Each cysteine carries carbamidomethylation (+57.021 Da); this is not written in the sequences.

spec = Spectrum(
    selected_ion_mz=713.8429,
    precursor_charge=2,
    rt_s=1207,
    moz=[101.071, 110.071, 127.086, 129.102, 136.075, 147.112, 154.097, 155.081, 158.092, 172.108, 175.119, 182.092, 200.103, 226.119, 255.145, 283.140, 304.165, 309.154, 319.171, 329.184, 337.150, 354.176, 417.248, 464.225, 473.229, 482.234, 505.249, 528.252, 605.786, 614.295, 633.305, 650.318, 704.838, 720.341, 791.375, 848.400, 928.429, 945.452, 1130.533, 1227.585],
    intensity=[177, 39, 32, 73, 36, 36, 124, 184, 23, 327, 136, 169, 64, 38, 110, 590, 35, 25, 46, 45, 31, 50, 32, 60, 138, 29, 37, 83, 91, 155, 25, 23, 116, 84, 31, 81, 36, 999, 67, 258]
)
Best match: QAPGQPGASQWGSR
P(correct): 0.99
Not ruled out: none in contention
Modifications: none; Molecular formula: C60H91N21O20; Theoretical neutral mass: 1425.6749 Da; Mass error: -2.6 ppm; Intensity explained: 88%; Bond coverage: 11 of 13; Protein match: DAZ-associated protein 1 (DAZAP1, Q96EP5); Residues: 196-209; Species: Homo sapiens; Precursor neutral mass: 1425.671 Da; Residues the ladder does not order: Q1-A2, G12-S13
Peaks accounted for: 945.452 = y9, 283.140 = internal PGQ, 172.108 = a2, 1227.585 = y12, 155.081 = internal PG, 101.071 = a1, 182.092 = b2-H2O, 614.295 = y12++, 473.229 = y9++, 175.119 = y1, 704.838 = precursor-H2O++, 605.786 = y12-NH3++, 720.341 = y6, 528.252 = y10-H2O++, 848.400 = y8, 1130.533 = y11, 200.103 = b2, 464.225 = b5-H2O, 354.176 = b4, 319.171 = y3, 226.119 = internal QP, 505.249 = y4, 928.429 = y9-NH3, 127.086 = internal PG-CO, 791.375 = y7, 337.150 = b4-NH3, 482.234 = b5, 633.305 = y5, 158.092 = y1-NH3

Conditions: The biological source of the sample is Homo sapiens. Recorded for this sample: run type: fraction series; strain: MHCC97H; material: cells; health: hepatocellular carcinoma; method: Q Exactive, data-dependent LC-MS/MS. MS2 fragmentation method: HCD.